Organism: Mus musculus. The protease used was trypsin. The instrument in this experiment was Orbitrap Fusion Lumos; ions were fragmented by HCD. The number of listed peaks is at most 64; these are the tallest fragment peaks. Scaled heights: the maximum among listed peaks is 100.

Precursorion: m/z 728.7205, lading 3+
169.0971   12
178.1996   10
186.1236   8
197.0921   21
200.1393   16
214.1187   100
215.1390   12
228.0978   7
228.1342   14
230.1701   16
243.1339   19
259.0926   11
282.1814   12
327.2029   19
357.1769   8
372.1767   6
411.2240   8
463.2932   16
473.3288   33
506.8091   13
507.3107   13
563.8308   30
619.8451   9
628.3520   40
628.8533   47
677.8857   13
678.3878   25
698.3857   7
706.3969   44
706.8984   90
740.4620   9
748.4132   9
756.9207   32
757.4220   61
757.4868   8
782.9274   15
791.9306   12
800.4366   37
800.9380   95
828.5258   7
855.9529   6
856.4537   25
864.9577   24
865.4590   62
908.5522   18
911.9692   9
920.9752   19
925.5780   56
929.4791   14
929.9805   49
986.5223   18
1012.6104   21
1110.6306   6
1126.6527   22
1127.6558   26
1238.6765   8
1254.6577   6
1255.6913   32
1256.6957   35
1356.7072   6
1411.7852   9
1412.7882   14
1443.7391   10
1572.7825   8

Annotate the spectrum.
169.10,int(PA)
186.12,a2
197.09,b2-17
200.14,int(NL-28)
214.12,b2
215.14,int(LE-28)
228.13,int(NL)
230.17,whole tag
243.13,int(LE)
259.09,int(EE)
327.20,b3
357.18,int(NLE)
372.18,int(LEE)
463.29,y7(2+)
473.33,y2
506.81,y8(2+)
507.31,y8(2+) isotope
563.83,y9(2+)
628.35,y10(2+)
628.85,y10(2+) isotope
677.89,y11(2+)
706.40,y12(2+)
740.46,y5-17
748.41,y13-17(2+)
756.92,y13(2+)
757.49,y5
791.93,y14-17(2+)
800.44,y14(2+)
828.53,y6
855.95,y15-18(2+)
864.96,y15(2+)
908.55,y7-17
925.58,y7
929.48,y16(2+)
1012.61,y8
1126.65,y9
1127.66,y9 isotope
1238.68,y10-17
1255.69,y10
1256.70,y10 isotope
1411.79,y12
1412.79,y12 isotope

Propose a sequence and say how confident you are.
VNLEESTGVENSPAGARPK(+229.16)
Confidence: 0.99
Runners-up: none close